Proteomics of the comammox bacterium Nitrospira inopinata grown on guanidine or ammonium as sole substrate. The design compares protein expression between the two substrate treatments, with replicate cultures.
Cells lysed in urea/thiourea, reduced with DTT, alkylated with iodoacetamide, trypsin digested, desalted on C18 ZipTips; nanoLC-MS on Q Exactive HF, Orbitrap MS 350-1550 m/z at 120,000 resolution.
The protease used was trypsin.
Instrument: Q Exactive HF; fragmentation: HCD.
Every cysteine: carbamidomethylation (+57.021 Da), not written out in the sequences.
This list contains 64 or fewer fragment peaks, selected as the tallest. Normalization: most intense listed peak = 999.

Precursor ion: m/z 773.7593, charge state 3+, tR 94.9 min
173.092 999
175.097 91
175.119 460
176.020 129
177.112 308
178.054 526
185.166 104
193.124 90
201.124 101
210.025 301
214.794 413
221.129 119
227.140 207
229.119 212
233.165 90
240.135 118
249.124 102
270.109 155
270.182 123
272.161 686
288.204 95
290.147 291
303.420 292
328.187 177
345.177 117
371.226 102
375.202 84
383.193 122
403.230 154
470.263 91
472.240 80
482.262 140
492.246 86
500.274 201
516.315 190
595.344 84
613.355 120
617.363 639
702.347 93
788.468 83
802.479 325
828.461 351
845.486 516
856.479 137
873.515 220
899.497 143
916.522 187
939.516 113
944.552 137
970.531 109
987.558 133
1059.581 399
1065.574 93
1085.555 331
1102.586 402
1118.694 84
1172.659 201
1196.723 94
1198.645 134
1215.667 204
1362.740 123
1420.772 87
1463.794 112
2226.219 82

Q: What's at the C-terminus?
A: That is arginine (R).

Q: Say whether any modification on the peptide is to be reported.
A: Yes, as follows: carbamylation on K17.

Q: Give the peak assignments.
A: 173.092 is b2, 175.119 is y1, 201.124 is internal LS, 221.129 is internal TF-28, 229.119 is internal ID, 249.124 is internal TF, 272.161 is b3, 290.147 is y2, 328.187 is internal VID, 345.177 is internal SGVT, 403.230 is y3, 482.262 is b5-18, 500.274 is b5, 516.315 is y4, 595.344 is b6-18, 613.355 is b6, 617.363 is y5, 788.468 is y6, 828.461 is y7-17, 845.486 is y7, 856.479 is b9, 899.497 is y8-17, 916.522 is y8, 939.516 is b10-18, 970.531 is y9-17, 987.558 is y9, 1065.574 is y20-17^2, 1085.555 is y10-17, 1102.586 is y10, 1198.645 is y11-17, 1215.667 is y11, 1362.740 is y12, 1463.794 is y13

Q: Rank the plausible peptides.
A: TAVIDLSGVTFIDAAGK[Carbamyl]TLLDR (good)